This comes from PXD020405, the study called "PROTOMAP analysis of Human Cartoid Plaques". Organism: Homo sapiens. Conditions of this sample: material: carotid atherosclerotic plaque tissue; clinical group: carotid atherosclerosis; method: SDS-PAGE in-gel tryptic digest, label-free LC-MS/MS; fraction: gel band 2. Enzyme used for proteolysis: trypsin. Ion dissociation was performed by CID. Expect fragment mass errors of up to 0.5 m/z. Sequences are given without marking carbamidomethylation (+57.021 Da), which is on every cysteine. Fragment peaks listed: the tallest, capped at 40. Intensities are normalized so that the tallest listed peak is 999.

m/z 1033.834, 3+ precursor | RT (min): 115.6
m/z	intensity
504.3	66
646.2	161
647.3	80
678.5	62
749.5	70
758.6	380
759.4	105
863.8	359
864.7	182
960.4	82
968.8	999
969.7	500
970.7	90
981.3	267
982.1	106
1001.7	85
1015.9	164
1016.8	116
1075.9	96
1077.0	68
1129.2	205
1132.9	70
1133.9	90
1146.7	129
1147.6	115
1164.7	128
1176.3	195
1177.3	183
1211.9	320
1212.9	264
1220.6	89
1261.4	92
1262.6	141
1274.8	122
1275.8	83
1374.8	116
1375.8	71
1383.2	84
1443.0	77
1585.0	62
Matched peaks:
- y13(2+), 758.6
- y15(2+) +PL, 863.8
- y17(2+) +PL, 968.8
- y19(2+) +TI, 1075.9
- y21(2+) +SN, 1176.3
- y22(2+) +A, 1211.9
- y23(2+) +V, 1261.4
- b6, 678.5
- b7 +A, 749.5
- b11, 1164.7
- b13 +PL, 1374.8
- b15 +PL, 1585.0
- b11-H2O, 1146.7
- y17(3+) or y11(2+), 646.2
- y8-H2O or y17-NH3(2+), 960.4
- b11-H2O+i, 1147.6
- b13+i, 1375.8
Putative peptide: SEFSQVASNTIPLPLPQPNTCKDNGPCK
Match confidence: strong
Runners-up: none found
Molecular formula: C132H211N37O45S2
Share of listed intensity explained: 52%
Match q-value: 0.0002
Precursor neutral mass: 3098.480 Da